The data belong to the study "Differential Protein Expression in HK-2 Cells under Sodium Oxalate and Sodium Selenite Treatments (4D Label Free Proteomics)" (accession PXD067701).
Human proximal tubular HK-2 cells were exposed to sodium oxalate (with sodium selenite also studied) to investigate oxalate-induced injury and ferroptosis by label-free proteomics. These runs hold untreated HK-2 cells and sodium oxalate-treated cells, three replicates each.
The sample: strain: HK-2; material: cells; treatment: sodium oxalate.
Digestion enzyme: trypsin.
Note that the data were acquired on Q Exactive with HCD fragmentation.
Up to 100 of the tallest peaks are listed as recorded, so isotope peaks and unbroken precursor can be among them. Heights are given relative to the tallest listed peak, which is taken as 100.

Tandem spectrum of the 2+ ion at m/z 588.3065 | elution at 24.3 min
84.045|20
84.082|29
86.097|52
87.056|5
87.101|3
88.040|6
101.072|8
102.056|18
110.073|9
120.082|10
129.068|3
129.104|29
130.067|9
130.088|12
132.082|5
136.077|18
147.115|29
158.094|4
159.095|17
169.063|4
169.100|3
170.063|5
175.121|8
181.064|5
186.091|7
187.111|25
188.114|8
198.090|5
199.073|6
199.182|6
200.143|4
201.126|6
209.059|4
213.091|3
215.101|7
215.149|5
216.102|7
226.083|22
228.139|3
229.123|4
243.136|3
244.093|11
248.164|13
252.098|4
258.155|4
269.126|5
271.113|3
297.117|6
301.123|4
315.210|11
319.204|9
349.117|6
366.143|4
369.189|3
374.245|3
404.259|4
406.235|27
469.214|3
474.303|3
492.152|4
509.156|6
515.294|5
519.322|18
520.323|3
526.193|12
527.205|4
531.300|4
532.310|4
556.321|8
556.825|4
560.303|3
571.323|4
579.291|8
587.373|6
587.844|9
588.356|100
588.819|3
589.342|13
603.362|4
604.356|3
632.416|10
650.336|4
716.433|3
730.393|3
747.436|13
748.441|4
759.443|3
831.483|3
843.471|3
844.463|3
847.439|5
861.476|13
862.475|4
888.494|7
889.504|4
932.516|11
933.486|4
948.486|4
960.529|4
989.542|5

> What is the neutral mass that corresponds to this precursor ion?
Mass (neutral) 1174.598 Da, computed as (m/z − 1.00728) × 2.

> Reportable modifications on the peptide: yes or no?
No modification to report.

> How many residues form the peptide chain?
11 amino acid residues.

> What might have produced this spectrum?
ENANDLLSATK
Estimated confidence: confident

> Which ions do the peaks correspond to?
84.045 is E-H2O immonium; 84.082 is K-NH3 immonium; 86.097 is L/I immonium; 87.056 is N immonium; 87.101 is L/I immonium M+1; 88.040 is D immonium; 102.056 is a_1; 129.104 is y_1-H2O; 130.088 is y_1-NH3; 147.115 is y_1; 216.102 is a_2; 226.083 is b_2-H2O; 244.093 is b_2; 248.164 is y_2; 319.204 is y_3; 406.235 is y_4; 519.322 is y_5; 520.323 is y_5 M+1; 526.193 is b_5-H2O; 579.291 is prec-H2O++; 632.416 is y_6; 747.436 is y_7; 748.441 is y_7 M+1; 843.471 is y_8-H2O; 844.463 is y_8-NH3; 861.476 is y_8; 862.475 is y_8 M+1; 932.516 is y_9